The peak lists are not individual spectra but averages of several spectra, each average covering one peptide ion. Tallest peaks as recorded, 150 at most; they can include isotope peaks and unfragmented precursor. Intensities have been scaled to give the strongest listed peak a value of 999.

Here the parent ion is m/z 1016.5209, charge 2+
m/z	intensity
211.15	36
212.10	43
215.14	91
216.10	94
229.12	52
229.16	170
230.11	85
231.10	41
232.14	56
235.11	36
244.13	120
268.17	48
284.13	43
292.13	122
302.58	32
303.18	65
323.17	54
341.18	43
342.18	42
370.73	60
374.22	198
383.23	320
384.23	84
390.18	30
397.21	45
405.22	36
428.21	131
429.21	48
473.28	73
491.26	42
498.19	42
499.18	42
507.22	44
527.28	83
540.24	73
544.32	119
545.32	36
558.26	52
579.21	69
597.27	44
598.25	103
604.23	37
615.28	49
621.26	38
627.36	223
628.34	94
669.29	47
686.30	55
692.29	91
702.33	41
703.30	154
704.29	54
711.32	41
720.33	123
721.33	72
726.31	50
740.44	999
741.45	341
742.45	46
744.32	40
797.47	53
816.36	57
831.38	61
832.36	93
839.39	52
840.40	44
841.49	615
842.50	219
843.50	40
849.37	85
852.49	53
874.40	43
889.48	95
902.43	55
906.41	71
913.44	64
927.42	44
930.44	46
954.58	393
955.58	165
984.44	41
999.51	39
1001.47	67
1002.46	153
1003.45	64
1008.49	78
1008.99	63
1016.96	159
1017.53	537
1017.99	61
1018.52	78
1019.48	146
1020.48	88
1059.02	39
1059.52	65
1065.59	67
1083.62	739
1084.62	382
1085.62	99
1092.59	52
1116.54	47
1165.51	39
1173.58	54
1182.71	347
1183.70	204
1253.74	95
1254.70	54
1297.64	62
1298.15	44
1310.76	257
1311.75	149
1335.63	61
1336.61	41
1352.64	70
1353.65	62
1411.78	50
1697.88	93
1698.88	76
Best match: YAVGDN[Deamidated]TGAVELTPVAVAAGR
ID confidence: very strong
Close rivals: nothing close
Modifications: deamidation on N6 | Elemental formula: C88H142N24O31 | Matched intensity: 51% | From protein: Glutathione reductase (gor, P06715) | Position in protein: 299-319 | Species: Escherichia coli | Order not fixed by the main ion series: Y1-A2, V3-N6, P14-V15, G20-R21
Fragment matches:
740.44 y8
1083.62 y11
841.49 y9
954.58 y10
1084.62 y11 isotope
1182.71 y12
741.45 y8 isotope
1310.76 y14
627.36 y13++
842.50 y9 isotope
1183.70 y12 isotope
374.22 y4
955.58 y10 isotope
1311.75 y14 isotope
544.32 y6
1085.62 y11 2nd isotope
1253.74 y13
832.36 b9-H2O
215.14 int LT
230.11 int TGA
527.28 y6-NH3
473.28 y5
1065.59 y11-H2O
303.18 y3
232.14 y2
229.12 int VE
1411.78 y15
268.17 int PVA
742.45 y8 2nd isotope
212.10 int TGA-H2O
843.50 y9 2nd isotope
621.26 b6
604.23 b6-NH3
235.11 b2
545.32 y6 isotope

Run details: Source species: Escherichia coli. These are HCD spectra.